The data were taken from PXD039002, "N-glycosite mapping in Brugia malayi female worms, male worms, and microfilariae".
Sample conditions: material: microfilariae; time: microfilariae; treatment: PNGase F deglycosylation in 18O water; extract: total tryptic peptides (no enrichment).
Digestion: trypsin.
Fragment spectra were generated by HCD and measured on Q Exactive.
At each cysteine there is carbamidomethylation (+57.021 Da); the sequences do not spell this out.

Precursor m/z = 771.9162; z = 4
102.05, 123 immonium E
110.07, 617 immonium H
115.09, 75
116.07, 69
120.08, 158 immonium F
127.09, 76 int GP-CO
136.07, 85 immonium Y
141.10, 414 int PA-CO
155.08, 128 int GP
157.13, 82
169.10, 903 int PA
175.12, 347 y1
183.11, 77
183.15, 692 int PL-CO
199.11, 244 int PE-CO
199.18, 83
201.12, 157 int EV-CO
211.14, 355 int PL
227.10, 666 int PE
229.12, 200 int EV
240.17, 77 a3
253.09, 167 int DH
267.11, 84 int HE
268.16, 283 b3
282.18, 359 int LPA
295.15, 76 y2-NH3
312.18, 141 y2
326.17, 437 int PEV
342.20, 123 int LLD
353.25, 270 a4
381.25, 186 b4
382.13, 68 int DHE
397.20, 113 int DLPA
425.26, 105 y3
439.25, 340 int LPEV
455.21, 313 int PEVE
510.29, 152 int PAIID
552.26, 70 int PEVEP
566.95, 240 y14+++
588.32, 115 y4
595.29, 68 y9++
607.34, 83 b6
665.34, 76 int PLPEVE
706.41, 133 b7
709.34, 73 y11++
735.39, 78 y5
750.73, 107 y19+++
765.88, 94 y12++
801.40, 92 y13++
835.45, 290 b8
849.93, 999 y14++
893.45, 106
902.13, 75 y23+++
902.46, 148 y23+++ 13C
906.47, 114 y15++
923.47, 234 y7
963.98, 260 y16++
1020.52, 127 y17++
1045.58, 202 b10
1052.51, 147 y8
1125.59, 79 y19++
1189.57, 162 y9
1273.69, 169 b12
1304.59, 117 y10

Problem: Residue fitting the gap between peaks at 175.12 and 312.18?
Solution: With a residue mass of 137.06, histidine (H) matches the gap of 137.06.

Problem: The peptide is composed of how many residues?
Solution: Residue count: 27.

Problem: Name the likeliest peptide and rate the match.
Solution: IGPLPEVEPLLDLPAIIDHESTFYIHR
Estimated confidence: very high
Close rivals: none

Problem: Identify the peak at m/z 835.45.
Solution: m/z 835.45 is assigned as b8, that is, the first 8 residues (IGPLPEVE), charge 1+.

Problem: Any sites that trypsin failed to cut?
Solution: The peptide contains none.

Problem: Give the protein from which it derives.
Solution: Bm6398, isoform b (Bm6398, A0A0J9XUJ1), residues 261 to 287.

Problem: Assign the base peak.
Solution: The peak at m/z 849.93 belongs to y14++, i.e. the last 14 residues (PAIIDHESTFYIHR), charge 2+.